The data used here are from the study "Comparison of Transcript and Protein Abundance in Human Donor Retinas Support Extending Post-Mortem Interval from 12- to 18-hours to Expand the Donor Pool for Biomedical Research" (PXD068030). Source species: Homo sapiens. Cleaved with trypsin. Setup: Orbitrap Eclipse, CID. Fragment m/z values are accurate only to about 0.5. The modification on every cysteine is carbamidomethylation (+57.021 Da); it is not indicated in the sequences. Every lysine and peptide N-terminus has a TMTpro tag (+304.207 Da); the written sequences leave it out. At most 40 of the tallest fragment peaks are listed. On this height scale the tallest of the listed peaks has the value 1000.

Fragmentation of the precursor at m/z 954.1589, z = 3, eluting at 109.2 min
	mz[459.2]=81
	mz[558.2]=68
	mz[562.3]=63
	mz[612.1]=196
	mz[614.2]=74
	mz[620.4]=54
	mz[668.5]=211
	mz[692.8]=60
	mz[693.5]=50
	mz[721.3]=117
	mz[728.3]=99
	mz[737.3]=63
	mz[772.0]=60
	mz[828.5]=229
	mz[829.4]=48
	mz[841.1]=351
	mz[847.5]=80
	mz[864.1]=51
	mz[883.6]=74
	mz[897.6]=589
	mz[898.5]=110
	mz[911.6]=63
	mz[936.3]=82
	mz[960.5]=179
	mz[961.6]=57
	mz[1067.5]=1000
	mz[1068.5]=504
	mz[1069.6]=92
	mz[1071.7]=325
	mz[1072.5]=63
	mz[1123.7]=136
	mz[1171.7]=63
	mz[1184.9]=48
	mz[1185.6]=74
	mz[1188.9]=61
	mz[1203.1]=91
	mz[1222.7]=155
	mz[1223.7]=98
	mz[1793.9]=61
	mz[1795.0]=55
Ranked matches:
  SEVLNIYVLDDDIPELNEYFR (good, 90%)
Modifications: only the fixed ones
Elemental formula: C124[13C]7H199N27[15N]2O42
Matched intensity: 67%
Source protein: Adhesion G-protein coupled receptor V1 (ADGRV1, Q8WXG9)
Residues: 1642-1662
Organism: Homo sapiens
Fragment ions: 562.3 = b(7)^2+, 612.1 = b(8)^2+, 614.2 = y(4), 620.4 = b(3), 668.5 = b(9)^2+, 728.3 = y(5), 841.1 = b(12)^2+, 847.5 = b(5), 897.6 = b(13)^2+, 960.5 = b(6), 961.6 = b(6) isotope, 1067.5 = y(8), 1068.5 = y(8) isotope, 1123.7 = b(7), 1222.7 = b(8), 1223.7 = b(8) isotope, 1793.9 = b(13), 1795.0 = b(13) isotope